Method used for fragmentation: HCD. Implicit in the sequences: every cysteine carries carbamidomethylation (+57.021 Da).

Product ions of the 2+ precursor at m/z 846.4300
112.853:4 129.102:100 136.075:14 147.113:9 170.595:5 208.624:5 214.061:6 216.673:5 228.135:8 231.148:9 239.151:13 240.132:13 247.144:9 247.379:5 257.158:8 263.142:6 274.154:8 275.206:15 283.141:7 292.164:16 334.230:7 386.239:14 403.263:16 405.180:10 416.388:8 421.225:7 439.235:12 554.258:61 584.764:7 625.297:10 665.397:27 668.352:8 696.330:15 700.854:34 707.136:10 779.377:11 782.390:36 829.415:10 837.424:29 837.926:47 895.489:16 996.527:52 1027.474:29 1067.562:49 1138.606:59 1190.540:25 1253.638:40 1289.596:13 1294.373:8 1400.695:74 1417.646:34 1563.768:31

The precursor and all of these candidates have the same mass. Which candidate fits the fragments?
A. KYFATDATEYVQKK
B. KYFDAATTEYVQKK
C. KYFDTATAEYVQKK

The answer is B.

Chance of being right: 0.90
Ions assigned: y1-H2O 129.102, immonium Y 136.075, y1 147.113, int(VQ) 228.135, int(QK) 257.158, b2-H2O 274.154, y2 275.206, b2 292.164, y3-NH3 386.239, y3 403.263, b3-H2O 421.225, b3 439.235, b4 554.258, b5 625.297, y5 665.397, b6 696.330, y12^2 700.854, b7-H2O 779.377, y13^2 782.390, precursor-H2O^2 837.424, precursor-NH3^2 837.926, y7 895.489, y8 996.527, b9 1027.474, y9 1067.562, y10 1138.606, b10 1190.540, y11 1253.638, b11 1289.596, y12 1400.695, b12 1417.646, y13 1563.768